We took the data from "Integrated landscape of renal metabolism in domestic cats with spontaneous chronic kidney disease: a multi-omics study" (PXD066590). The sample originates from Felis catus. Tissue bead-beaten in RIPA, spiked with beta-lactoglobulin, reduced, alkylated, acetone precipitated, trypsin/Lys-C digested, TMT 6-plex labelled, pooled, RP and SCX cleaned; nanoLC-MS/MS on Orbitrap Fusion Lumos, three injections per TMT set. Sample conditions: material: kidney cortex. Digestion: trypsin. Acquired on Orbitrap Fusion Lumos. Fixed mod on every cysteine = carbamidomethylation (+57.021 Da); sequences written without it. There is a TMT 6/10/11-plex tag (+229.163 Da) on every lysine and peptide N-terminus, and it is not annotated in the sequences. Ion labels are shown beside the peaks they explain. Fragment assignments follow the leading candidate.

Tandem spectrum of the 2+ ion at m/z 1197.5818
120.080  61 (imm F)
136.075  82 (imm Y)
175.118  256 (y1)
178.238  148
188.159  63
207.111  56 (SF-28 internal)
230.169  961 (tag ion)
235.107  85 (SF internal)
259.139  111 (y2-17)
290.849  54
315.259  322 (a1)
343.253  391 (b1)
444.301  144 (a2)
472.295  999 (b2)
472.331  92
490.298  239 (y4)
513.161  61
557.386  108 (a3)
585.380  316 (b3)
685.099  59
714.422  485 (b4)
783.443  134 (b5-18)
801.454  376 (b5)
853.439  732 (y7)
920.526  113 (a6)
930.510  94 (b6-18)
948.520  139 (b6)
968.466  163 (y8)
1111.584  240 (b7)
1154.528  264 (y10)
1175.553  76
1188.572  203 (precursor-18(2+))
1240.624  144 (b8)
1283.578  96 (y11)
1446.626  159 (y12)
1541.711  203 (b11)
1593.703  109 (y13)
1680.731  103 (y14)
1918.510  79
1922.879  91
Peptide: IEIESFYEGEDFSETLTR
Conf.: very strong, 99%
Lower-ranked matches: none
Formula: C104[13C]4H161N22[15N]O38
Monoisotopic mass: 2393.1477 Da
Error: +0.5 ppm
Cleavages seen: 12 of 17
Order taken from the database: G9-E10, F12-E14, T15-T17